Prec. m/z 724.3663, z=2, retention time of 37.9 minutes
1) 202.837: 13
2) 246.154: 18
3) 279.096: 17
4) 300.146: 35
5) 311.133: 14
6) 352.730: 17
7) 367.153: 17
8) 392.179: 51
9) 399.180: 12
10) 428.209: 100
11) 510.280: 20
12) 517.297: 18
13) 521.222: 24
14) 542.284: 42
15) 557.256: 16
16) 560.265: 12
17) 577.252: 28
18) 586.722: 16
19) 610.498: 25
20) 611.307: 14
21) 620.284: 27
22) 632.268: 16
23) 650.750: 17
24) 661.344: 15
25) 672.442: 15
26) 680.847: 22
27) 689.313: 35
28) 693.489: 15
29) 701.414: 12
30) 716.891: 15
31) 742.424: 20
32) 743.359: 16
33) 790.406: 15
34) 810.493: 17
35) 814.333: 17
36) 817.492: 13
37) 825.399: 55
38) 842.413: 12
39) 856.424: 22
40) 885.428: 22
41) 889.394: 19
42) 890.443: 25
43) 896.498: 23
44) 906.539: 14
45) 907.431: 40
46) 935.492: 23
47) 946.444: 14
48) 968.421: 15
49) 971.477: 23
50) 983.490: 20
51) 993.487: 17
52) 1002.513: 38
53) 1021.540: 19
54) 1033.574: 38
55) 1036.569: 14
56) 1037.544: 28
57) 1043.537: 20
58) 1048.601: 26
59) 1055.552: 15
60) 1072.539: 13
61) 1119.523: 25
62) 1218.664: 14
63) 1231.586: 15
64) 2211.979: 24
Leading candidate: DYLVESVTIPTNP
How sure: fair, 80%
Also possible: another sequence or form (speculative, 20%)
Peak annotations:
428.209 → y4
392.179 → b3
907.431 → b8
1002.513 → b9-H2O
689.313 → b6-H2O
620.284 → b5
279.096 → b2

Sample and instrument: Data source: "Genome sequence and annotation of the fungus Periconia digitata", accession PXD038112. The sample under study is from Periconia digitata. Mycelium ground in liquid nitrogen, sequential Tris/NaCl/urea/guanidine extraction, reduction, alkylation, trypsin digestion, C18 cleanup; nanoUHPLC timsTOF Pro PASEF DDA, Aurora C18 column, 57 min gradient. Conditions of this sample: strain: Y3 (CNCM I-4278); material: mycelium. Proteolysis was carried out with trypsin. Analysis was carried out on timsTOF Pro.